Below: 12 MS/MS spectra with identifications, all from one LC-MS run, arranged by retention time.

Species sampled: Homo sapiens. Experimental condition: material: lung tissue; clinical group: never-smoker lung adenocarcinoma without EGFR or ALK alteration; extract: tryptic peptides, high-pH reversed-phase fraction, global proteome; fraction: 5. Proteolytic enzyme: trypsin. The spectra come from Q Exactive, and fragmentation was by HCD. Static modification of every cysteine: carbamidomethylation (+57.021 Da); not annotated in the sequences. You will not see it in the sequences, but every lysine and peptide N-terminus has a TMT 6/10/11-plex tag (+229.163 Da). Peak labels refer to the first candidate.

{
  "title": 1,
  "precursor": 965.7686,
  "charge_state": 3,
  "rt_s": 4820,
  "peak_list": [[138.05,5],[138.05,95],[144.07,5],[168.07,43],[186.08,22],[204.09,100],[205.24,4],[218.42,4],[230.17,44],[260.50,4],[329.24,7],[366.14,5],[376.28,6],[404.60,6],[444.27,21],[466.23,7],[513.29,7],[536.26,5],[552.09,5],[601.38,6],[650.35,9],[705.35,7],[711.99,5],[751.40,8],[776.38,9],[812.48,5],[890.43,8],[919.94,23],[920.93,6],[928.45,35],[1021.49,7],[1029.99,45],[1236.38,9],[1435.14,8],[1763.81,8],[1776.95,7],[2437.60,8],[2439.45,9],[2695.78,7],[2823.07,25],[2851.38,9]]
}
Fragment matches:
- 376.28: y1 +K
- 650.35: y3 +CN
- 751.40: y4 +T
- 329.24: b1 +V
- 444.27: b2 +D
- 705.35: b4 +CT
- 776.38: b5 +A
- 890.43: b6 +N
- 138.05: ox HexNAc fragment
- 144.07: ox HexNAc fragment
- 168.07: ox HexNAc-2H2O
- 186.08: ox HexNAc-H2O
- 204.09: ox HexNAc
- 366.14: ox HexHexNAc
- 928.45: Y0++
- 1029.99: Y1++
- 230.17: intact tag
Candidate: VDCTANTNTCNK carrying about 1038 Da of N-glycan of unsettled composition, taking the precursor as the M+1 isotope peak
Estimated confidence: probable, 90%
Measured neutral mass: 2894.284 Da

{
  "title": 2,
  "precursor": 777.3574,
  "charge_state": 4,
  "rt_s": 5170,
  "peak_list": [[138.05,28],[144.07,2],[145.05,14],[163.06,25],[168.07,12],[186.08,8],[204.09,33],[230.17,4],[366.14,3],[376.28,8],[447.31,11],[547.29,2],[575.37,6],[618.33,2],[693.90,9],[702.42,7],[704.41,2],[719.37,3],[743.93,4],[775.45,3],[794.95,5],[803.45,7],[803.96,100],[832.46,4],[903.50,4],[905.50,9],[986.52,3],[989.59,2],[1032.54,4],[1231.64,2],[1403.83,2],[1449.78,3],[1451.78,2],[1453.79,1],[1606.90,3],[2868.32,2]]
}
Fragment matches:
- 376.28: y1 +K
- 447.31: y2 +A
- 575.37: y3 +Q
- 704.41: y4 +E
- 775.45: y5 +A
- 989.59: y7 +TL
- 138.05: ox HexNAc fragment
- 144.07: ox HexNAc fragment
- 168.07: ox HexNAc-2H2O
- 186.08: ox HexNAc-H2O
- 204.09: ox HexNAc
- 366.14: ox HexHexNAc
- 702.42: Y0++
- 803.96: Y1++
- 905.50: Y2++
- 986.52: Y3++
- 1403.83: Y0
- 1606.90: Y1
- 230.17: intact tag
Candidate: N[Glycan:HexNAc2Hex8]ATLAEQAK
Estimated confidence: probable, 90%
Modified residues: an N-glycan of composition HexNAc2Hex8 on N1
Error: +0.2 ppm
Cleavages seen: 6 of 8
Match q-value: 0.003
Measured neutral mass: 3105.400 Da
Residues whose order the peaks leave open: N1-A2, T3-L4

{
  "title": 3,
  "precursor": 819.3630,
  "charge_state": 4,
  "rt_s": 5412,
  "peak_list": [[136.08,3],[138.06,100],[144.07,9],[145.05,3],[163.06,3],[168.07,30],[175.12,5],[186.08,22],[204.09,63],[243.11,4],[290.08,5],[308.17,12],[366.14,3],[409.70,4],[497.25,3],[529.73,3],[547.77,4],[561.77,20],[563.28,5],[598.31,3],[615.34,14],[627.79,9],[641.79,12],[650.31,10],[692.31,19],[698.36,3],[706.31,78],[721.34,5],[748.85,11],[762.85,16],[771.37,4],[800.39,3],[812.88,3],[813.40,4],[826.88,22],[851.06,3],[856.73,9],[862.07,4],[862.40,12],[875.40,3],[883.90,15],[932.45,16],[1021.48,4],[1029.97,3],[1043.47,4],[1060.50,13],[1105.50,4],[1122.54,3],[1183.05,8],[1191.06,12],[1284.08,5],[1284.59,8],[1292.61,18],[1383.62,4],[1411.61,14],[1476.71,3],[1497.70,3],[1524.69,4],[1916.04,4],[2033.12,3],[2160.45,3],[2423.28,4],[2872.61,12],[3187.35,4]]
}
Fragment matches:
- 175.12: y1 +R
- 615.34: b3 +RND
- 308.17: b3++
- 497.25: b7++
- 1122.54: b8 +E
- 561.77: b8++
- 641.79: b9++ +C
- 1411.61: b10 +E
- 706.31: b10++
- 1524.69: b11 +I
- 762.85: b11++
- 826.88: b12++ +Q
- 883.90: b13++ +N
- 598.31: b3-NH3
- 813.40: b6-NH3
- 1383.62: a10
- 138.06: ox HexNAc fragment
- 144.07: ox HexNAc fragment
- 168.07: ox HexNAc-2H2O
- 186.08: ox HexNAc-H2O
- 204.09: ox HexNAc
- 366.14: ox HexHexNAc
- 862.07: Y1+++
- 1191.06: Y0++
- 1292.61: Y1++
- 243.11: internal-QN
- 290.08: internal-EC
- 136.08: Y immonium
- 862.40: Y1+++ M+1
Candidate: RNDAGSYECEIQNPASAN[Glycan:HexNAc2Hex3]R isolated at M+1
Estimated confidence: probable, 90%
Modified residues: an N-glycan of composition HexNAc2Hex3 on N18
Cleavages seen: 9 of 18
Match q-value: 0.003
Measured neutral mass: 3273.423 Da (M+1 peak)
Residues whose order the peaks leave open: R1-D3, A4-Y7, P14-N18

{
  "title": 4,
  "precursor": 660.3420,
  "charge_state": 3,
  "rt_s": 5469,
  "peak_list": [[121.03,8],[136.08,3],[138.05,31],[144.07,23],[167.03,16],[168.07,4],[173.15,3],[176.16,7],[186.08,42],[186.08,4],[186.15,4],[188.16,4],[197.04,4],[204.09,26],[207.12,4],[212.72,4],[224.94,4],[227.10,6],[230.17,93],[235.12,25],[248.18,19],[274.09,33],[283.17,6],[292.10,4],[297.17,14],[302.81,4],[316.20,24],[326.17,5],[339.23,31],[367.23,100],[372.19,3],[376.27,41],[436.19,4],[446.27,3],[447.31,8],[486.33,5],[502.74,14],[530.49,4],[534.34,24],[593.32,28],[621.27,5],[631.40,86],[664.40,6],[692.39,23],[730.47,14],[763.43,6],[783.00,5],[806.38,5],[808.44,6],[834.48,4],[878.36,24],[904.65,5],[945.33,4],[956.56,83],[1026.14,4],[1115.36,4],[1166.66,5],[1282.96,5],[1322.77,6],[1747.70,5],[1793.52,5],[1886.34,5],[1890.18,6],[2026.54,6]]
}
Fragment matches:
- 376.27: y1 +K
- 447.31: y2 +A
- 534.34: y3 +S
- 631.40: y4 +P
- 316.20: y4++
- 730.47: y5 +V
- 956.56: y7 +PE
- 367.23: b1 +H
- 593.32: b3 +PE
- 297.17: b3++
- 692.39: b4 +V
- 446.27: b2-H2O
- 339.23: a1
- 664.40: a4
- 138.05: ox HexNAc fragment
- 144.07: ox HexNAc fragment
- 168.07: ox HexNAc-2H2O
- 186.08: ox HexNAc-H2O
- 204.09: ox HexNAc
- 274.09: ox NeuAc-H2O
- 292.10: ox NeuAc
- 763.43: Y1++
- 1322.77: Y0
- 227.10: internal-PE
- 326.17: internal-PEV
- 230.17: intact tag
Candidate: HPEVPS[Glycan:O-HexNAc1Hex1NeuAc1]AK
Estimated confidence: probable, 90%
Modified residues: O-linked sugar of composition HexNAc1Hex1NeuAc1 on S6
Error: +0.3 ppm
Cleavages seen: 6 of 7
Measured neutral mass: 1978.004 Da
Residues whose order the peaks leave open: P2-E3

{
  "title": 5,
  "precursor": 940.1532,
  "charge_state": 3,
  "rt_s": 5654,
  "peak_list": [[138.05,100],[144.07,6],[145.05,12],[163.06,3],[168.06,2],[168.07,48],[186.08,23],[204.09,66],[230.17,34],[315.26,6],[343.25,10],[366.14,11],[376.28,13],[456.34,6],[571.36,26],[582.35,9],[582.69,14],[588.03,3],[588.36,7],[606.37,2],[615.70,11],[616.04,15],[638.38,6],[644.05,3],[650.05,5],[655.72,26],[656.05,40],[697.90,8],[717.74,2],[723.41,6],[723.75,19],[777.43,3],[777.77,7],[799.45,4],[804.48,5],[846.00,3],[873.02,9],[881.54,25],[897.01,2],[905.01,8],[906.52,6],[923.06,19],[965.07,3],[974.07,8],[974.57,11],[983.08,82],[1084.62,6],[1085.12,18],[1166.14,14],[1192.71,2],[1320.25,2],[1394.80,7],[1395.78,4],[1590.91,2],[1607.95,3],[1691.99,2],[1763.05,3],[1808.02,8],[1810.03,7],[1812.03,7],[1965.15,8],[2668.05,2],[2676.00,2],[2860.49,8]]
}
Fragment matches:
- 376.28: y1 +K
- 606.37: y3 +TE
- 343.25: b1 +L
- 456.34: b2 +I
- 571.36: b3 +D
- 799.45: b5 +NN
- 588.36: y3-H2O
- 315.26: a1
- 138.05: ox HexNAc fragment
- 144.07: ox HexNAc fragment
- 168.07: ox HexNAc-2H2O
- 186.08: ox HexNAc-H2O
- 204.09: ox HexNAc
- 366.14: ox HexHexNAc
- 588.03: Y0+++
- 655.72: Y1+++
- 723.41: Y2+++
- 777.43: Y3+++
- 881.54: Y0++
- 983.08: Y1++
- 1084.62: Y2++
- 1965.15: Y1
- 230.17: intact tag
- 656.05: Y1+++ M+1
- 723.75: Y2+++ M+1
- 777.77: Y3+++ M+1
- 1085.12: Y2++ M+1
Candidate: LIDNN[Glycan:HexNAc2Hex4]KTEK isolated at M+2
Estimated confidence: probable, 90%
Modified residues: an N-glycan of composition HexNAc2Hex4 on N5
Cleavages seen: 6 of 8
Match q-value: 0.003
Measured neutral mass: 2817.438 Da (M+2 peak)
Residues whose order the peaks leave open: T7-E8

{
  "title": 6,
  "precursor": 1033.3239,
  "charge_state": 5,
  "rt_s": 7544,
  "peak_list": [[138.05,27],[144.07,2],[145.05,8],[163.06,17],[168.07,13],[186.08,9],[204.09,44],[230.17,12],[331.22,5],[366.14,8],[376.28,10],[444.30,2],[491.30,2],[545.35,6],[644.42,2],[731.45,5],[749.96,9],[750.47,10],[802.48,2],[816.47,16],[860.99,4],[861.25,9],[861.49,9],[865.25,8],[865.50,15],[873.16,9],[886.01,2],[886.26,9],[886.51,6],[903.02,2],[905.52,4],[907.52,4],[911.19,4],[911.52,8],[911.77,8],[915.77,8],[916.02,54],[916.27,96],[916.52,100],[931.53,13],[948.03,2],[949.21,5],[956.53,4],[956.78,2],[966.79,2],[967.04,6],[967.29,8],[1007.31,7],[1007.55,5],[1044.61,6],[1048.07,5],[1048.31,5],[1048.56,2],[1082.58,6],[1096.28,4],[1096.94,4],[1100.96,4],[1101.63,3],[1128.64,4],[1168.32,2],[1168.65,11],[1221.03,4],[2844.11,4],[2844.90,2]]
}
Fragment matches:
- 376.28: y1 +K
- 491.30: y2 +D
- 816.47: y5 +PVE
- 331.22: b1 +T
- 444.30: b2 +I
- 545.35: b3 +T
- 644.42: b4 +V
- 731.45: b5 +S
- 802.48: b6 +A
- 931.53: b7 +E
- 1044.61: b8 +L
- 749.96: b10++ +PK
- 138.05: ox HexNAc fragment
- 144.07: ox HexNAc fragment
- 168.07: ox HexNAc-2H2O
- 186.08: ox HexNAc-H2O
- 204.09: ox HexNAc
- 366.14: ox HexHexNAc
- 865.25: Y0++++
- 916.02: Y1++++
- 966.79: Y2++++
- 1007.31: Y3++++
- 1221.03: Y1+++
- 230.17: intact tag
- 750.47: b10++ M+1
- 865.50: Y0++++ M+1
- 916.27: Y1++++ M+1
- 916.52: Y1++++ M+2
- 967.04: Y2++++ M+1
- 967.29: Y2++++ M+2
- 1007.55: Y3++++ M+1
Candidate: TITVSAELPKPSISSN[Glycan:HexNAc2Hex8]NSKPVEDK isolated at M+2
Estimated confidence: probable, 90%
Modified residues: an N-glycan of composition HexNAc2Hex8 on N16
Cleavages seen: 12 of 23
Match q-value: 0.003
Measured neutral mass: 5161.583 Da (M+2 peak)
Residues whose order the peaks leave open: P9-K10, P11-K19, P20-E22

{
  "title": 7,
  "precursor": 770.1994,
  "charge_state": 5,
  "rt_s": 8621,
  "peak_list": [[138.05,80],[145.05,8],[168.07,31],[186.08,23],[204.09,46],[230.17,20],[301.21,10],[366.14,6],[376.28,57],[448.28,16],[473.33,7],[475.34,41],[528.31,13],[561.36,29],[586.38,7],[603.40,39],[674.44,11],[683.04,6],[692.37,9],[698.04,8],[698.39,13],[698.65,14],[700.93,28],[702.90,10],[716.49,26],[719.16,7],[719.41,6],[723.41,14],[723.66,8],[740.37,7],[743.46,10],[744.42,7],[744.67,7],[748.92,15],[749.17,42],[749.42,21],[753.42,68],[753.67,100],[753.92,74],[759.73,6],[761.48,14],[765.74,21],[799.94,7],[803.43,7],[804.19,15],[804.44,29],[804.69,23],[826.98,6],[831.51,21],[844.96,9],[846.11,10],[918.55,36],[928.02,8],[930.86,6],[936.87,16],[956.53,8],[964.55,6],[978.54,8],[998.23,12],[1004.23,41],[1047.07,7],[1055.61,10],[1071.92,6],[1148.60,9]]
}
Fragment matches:
- 376.28: y1 +K
- 475.34: y2 +V
- 603.40: y3 +Q
- 716.49: y4 +I
- 831.51: y5 +D
- 918.55: y6 +S
- 1055.61: y7 +H
- 528.31: y7++
- 683.04: y16+++
- 301.21: b1 +A
- 448.28: b2 +F
- 561.36: b3 +L
- 674.44: b4 +L
- 761.48: b5 +S
- 700.93: b11++
- 698.04: b17+++
- 586.38: y3-NH3
- 743.46: b5-H2O
- 138.05: ox HexNAc fragment
- 168.07: ox HexNAc-2H2O
- 186.08: ox HexNAc-H2O
- 204.09: ox HexNAc
- 366.14: ox HexHexNAc
- 753.42: Y1++++
- 804.19: Y2++++
- 1004.23: Y1+++
- 1071.92: Y2+++
- 230.17: intact tag
- 753.67: Y1++++ M+1
- 753.92: Y1++++ M+2
- 804.44: Y2++++ M+1
- 804.69: Y2++++ M+2
Candidate: AFLLSLAALRDNHTHSDIQVK, glycosylated (about 1038 Da of glycan, composition uncertain), taking the precursor as the M+1 isotope peak
Estimated confidence: probable, 90%
Measured neutral mass: 3845.961 Da

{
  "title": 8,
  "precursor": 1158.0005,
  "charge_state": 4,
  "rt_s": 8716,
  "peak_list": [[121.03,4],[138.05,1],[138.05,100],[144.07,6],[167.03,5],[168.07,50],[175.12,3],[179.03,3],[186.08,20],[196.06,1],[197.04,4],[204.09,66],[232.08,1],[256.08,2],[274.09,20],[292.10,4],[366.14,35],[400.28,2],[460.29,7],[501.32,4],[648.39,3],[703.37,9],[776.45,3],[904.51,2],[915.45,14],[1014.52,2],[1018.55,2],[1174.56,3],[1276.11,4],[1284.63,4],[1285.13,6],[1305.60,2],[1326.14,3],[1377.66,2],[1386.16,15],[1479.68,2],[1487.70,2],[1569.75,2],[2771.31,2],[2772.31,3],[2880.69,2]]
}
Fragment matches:
- 175.12: y1 +R
- 460.29: y4 +TAI
- 703.37: y6 +QD
- 915.45: y8 +PD
- 1014.52: y9 +V
- 1174.56: y10 +C
- 1305.60: y11 +M
- 400.28: b2 +GL
- 501.32: b3 +T
- 648.39: b4 +F
- 776.45: b5 +Q
- 904.51: b6 +Q
- 1018.55: b7 +N
- 1377.66: b11-NH3
- 138.05: ox HexNAc fragment
- 144.07: ox HexNAc fragment
- 168.07: ox HexNAc-2H2O
- 186.08: ox HexNAc-H2O
- 204.09: ox HexNAc
- 366.14: ox HexHexNAc
- 1284.63: Y0++
- 1386.16: Y1++
- 1487.70: Y2++
- 2771.31: Y1
- 1285.13: Y0++ M+1
- 2772.31: Y1 M+1
Candidate: GLTFQQNASSMCVPDQDTAIR, glycosylated (about 2061 Da of glycan, composition uncertain)
Estimated confidence: probable, 90%
Measured neutral mass: 4627.973 Da

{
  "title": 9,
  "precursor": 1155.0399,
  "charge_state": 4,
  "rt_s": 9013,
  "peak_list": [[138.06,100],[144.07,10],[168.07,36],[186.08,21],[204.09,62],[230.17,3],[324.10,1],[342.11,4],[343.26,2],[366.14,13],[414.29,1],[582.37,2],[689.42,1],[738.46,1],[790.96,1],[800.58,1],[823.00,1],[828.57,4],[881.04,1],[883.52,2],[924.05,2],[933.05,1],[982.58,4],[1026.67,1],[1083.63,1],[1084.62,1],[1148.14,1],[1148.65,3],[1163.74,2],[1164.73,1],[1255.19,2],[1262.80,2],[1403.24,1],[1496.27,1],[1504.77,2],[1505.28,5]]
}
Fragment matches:
- 342.11: y2 +CY
- 343.26: b1 +L
- 414.29: b2 +A
- 828.57: b4 +GK
- 1026.67: b6 +PT
- 1163.74: b7 +H
- 582.37: b7++
- 1262.80: b8 +V
- 738.46: b10++ +NV
- 881.04: b13++ +SVV
- 324.10: y2-H2O
- 823.00: b12-NH3++
- 800.58: a4
- 138.06: ox HexNAc fragment
- 144.07: ox HexNAc fragment
- 168.07: ox HexNAc-2H2O
- 186.08: ox HexNAc-H2O
- 204.09: ox HexNAc
- 366.14: ox HexHexNAc
- 1403.24: Y0++
- 1504.77: Y1++
- 230.17: intact tag
- 1505.28: Y1++ M+1
Candidate: LAGKPTHVNVSVVMAEVDGTCY carrying about 1810 Da of N-glycan of unsettled composition, taking the precursor as the M+2 isotope peak
Estimated confidence: probable, 90%
Measured neutral mass: 4616.130 Da

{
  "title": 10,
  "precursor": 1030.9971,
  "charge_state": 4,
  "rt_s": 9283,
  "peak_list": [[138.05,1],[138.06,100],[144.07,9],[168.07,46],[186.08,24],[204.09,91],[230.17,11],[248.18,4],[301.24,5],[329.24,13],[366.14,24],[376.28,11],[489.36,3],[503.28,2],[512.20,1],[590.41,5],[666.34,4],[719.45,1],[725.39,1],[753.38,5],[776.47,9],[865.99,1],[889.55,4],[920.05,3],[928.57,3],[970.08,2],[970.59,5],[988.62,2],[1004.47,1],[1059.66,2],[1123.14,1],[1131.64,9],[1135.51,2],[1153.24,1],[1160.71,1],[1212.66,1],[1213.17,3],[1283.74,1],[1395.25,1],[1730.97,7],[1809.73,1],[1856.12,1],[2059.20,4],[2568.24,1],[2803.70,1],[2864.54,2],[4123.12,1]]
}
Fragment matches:
- 376.28: y1 +K
- 489.36: y2 +L
- 590.41: y3 +T
- 719.45: y4 +E
- 776.47: y5 +G
- 889.55: y6 +L
- 988.62: y7 +V
- 1059.66: y8 +A
- 1160.71: y9 +T
- 329.24: b1 +V
- 301.24: a1
- 138.06: ox HexNAc fragment
- 144.07: ox HexNAc fragment
- 168.07: ox HexNAc-2H2O
- 186.08: ox HexNAc-H2O
- 204.09: ox HexNAc
- 366.14: ox HexHexNAc
- 512.20: ox HexHexNAcFuc
- 928.57: Y0++
- 1131.64: Y2++
- 1856.12: Y0
- 2059.20: Y1
- 230.17: intact tag
Candidate: VPGNVTAVLGETLK carrying about 2264 Da of N-glycan of unsettled composition, taking the precursor as the M+1 isotope peak
Estimated confidence: probable, 90%
Measured neutral mass: 4119.959 Da

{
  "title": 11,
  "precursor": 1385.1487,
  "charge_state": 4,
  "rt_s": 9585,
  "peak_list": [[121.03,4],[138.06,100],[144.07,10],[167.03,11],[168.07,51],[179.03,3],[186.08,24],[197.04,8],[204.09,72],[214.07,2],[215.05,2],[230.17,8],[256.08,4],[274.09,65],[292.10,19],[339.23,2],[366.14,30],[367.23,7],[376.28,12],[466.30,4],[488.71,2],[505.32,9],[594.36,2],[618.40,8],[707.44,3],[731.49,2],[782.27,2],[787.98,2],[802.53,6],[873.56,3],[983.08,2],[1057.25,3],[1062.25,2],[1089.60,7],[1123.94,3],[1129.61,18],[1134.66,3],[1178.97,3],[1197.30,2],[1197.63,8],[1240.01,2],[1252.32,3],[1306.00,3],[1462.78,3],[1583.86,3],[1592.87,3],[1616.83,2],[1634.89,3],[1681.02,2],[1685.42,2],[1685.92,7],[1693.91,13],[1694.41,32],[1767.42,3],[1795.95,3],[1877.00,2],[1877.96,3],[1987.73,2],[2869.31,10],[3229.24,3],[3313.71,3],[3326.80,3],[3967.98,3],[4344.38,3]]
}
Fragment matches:
- 376.28: y1 +K
- 505.32: y2 +E
- 618.40: y3 +L
- 731.49: y4 +L
- 802.53: y5 +A
- 873.56: y6 +A
- 367.23: b1 +H
- 466.30: b2 +V
- 594.36: b4 +AG
- 707.44: b5 +L
- 1134.66: b9
- 1634.89: b13
- 339.23: a1
- 138.06: ox HexNAc fragment
- 144.07: ox HexNAc fragment
- 168.07: ox HexNAc-2H2O
- 186.08: ox HexNAc-H2O
- 204.09: ox HexNAc
- 366.14: ox HexHexNAc
- 1129.61: Y1+++
- 1197.30: Y2+++
- 1693.91: Y1++
- 230.17: intact tag
- 1197.63: Y2+++ M+1
- 1694.41: Y1++ M+1
Candidate: HVAGLWAGLRETNTTSQMQAALLEK with an N-glycan of about 2353 Da, composition not settled, taking the precursor as the M+1 isotope peak
Estimated confidence: probable, 90%
Measured neutral mass: 5536.566 Da

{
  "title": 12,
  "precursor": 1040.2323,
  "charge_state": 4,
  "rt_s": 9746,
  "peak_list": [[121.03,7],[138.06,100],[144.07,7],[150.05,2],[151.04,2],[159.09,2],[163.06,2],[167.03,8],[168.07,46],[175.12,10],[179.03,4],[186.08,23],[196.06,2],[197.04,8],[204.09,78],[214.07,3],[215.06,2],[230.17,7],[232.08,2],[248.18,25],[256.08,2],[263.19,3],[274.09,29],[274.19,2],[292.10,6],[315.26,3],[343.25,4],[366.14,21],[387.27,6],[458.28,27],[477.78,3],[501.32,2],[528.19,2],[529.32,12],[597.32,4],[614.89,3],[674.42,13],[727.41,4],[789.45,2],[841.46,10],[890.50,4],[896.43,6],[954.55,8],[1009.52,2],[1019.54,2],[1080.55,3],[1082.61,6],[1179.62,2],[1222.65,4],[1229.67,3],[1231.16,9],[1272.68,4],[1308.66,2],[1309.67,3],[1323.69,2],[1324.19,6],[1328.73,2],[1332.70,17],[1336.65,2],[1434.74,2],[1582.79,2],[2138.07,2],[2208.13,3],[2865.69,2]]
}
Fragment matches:
- 175.12: y1 +R
- 274.19: y2 +V
- 387.27: y3 +L
- 674.42: y6 +STV
- 789.45: y7 +D
- 890.50: y8 +T
- 1019.54: y9 +E
- 343.25: b1 +L
- 458.28: b2 +D
- 529.32: b3 +A
- 727.41: b5 +PT
- 841.46: b6 +N
- 954.55: b7 +L
- 1082.61: b8 +Q
- 1229.67: b9 +F
- 1328.73: b10 +V
- 315.26: a1
- 501.32: a3
- 138.06: ox HexNAc fragment
- 144.07: ox HexNAc fragment
- 168.07: ox HexNAc-2H2O
- 186.08: ox HexNAc-H2O
- 204.09: ox HexNAc
- 366.14: ox HexHexNAc
- 528.19: ox Hex2HexNAc
- 1231.16: Y0++
- 1332.70: Y1++
- 230.17: intact tag
Candidate: LDAPTNLQFVNETDSTVLVR with an N-glycan of about 1696 Da, composition not settled, taking the precursor as the M+1 isotope peak
Estimated confidence: probable, 90%
Measured neutral mass: 4156.900 Da